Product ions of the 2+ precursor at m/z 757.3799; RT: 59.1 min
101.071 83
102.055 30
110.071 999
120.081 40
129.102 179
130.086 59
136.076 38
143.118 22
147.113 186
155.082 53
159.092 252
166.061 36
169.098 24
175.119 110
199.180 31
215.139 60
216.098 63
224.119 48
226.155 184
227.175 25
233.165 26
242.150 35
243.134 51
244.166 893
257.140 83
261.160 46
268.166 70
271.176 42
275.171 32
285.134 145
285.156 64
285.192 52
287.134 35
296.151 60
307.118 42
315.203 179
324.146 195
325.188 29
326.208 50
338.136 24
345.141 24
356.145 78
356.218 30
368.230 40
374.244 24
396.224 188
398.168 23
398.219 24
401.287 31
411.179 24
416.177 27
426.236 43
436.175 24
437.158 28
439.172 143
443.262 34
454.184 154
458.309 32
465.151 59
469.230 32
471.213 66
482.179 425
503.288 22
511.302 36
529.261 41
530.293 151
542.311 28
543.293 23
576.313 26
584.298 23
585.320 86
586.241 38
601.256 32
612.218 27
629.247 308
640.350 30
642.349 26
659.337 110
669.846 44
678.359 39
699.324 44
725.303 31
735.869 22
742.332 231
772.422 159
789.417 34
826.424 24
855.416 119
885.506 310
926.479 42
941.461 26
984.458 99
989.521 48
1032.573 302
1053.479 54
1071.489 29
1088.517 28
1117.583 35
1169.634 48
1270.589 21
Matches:
#1 [Carbamyl]-DWHFLLESQAPK, very strong, 99%
Error: +6.0 ppm
Organism: Homo sapiens
Observed mass: 1512.745 Da
Order not fixed by the main ion series: none
Ions assigned: 147.113 y1 +K, 244.166 y2 +P, 315.203 y3 +A, 443.262 y4 +Q, 530.293 y5 +S, 659.337 y6 +E, 772.422 y7 +L, 885.506 y8 +L, 1032.573 y9 +F, 1169.634 y10 +H, 585.320 y10^2, 678.359 y11^2 +W, 482.179 b3 +[Carbamyl]-DWH, 629.247 b4 +F, 742.332 b5 +L, 855.416 b6 +L, 984.458 b7 +E, 1071.489 b8 +S, 1270.589 b10 +QA, 129.102 y1-18, 130.086 y1-17, 226.155 y2-18, 426.236 y4-17, 576.313 y10-18^2, 669.846 y11-17^2, 1053.479 b8-18, 454.184 a3, 601.256 a4, 169.098 int(AP), 199.180 int(LL-28), 215.139 int(LE-28), 216.098 int(SQ), 227.175 int(LL), 233.165 int(FL-28), 243.134 int(LE), 257.140 int(HF-28), 261.160 int(FL), 285.134 int(HF), 287.134 int(SQA), 296.151 int(WH-28), 324.146 int(WH), 345.141 int(ESQ), 356.218 int(LLE), 374.244 int(FLL), 398.219 int(HFL), 416.177 int(ESQA), 471.213 int(WHF), 503.288 int(FLLE), 511.302 int(HFLL), 584.298 int(WHFL), 101.071 Q immonium, 102.055 E immonium, 110.071 H immonium, 120.081 F immonium, 159.092 W immonium

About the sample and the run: Origin (species): Homo sapiens. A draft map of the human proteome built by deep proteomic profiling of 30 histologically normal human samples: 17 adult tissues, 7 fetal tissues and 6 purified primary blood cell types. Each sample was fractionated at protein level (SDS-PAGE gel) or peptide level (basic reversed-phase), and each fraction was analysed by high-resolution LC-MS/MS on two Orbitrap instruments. Sample conditions: clinical group: histologically normal; time: adult; material: lung; extract: basic reversed-phase peptide fractionation; method: basic reversed-phase fractionation, LTQ Orbitrap Velos; fraction: 16. The fragmentation method was HCD.